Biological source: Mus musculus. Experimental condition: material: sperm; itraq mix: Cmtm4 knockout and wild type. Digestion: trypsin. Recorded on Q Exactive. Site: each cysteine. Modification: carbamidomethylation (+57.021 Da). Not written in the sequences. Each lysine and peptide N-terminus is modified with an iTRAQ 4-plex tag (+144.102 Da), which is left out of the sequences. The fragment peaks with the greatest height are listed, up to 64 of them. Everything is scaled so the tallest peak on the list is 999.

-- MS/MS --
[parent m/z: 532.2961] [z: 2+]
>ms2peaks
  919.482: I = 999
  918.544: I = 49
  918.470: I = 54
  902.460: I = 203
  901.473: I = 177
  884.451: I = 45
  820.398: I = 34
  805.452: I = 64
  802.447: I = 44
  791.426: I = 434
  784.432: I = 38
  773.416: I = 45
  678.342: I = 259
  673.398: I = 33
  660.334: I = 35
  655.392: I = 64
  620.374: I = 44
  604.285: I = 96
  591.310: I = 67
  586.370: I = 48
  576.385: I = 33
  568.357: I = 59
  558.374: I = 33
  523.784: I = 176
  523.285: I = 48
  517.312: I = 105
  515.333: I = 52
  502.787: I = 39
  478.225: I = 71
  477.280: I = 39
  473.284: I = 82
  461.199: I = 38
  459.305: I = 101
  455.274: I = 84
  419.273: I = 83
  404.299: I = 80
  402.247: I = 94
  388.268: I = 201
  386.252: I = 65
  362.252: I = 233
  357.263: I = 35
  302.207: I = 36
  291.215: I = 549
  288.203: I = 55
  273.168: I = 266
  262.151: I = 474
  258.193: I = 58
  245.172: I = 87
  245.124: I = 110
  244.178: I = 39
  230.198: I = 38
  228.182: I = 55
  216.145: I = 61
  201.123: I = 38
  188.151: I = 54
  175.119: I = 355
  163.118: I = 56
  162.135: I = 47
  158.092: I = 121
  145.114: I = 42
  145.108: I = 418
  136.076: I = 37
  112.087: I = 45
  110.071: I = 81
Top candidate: QLSLSESR
Estimated probability: 99%
Modifications: only the fixed ones
Formula: C41[13C]3H78N13[15N]O16
Calculated mass: 1062.5791 Da
Matched intensity: 47%
Backbone bonds with an ion: 7 of 7
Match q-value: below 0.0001
Source protein: Peptide-N(4)-(N-acetyl-beta-glucosaminyl)asparagine amidase (Ngly1, Q9JI78)
Protein positions: 419-426
Taxon: Mus musculus
Order taken from the database: none
Ion assignments: 262.151 = y2; 791.426 = y7; 145.108 = whole tag; 175.119 = y1; 273.168 = b1; 678.342 = y6; 523.784 = precursor-NH3^2+; 158.092 = y1-NH3; 245.124 = y2-NH3; 245.172 = a1; 455.274 = b3-H2O; 473.284 = b3; 478.225 = y4; 591.310 = y5; 386.252 = b2; 655.392 = b5-H2O; 568.357 = b4-H2O; 586.370 = b4; 112.087 = immonium R-NH3; 773.416 = y7-H2O; 802.447 = b6; 461.199 = y4-NH3; 201.123 = internal LS; 784.432 = b6-H2O; 660.334 = y6-H2O; 558.374 = a4; 673.398 = b5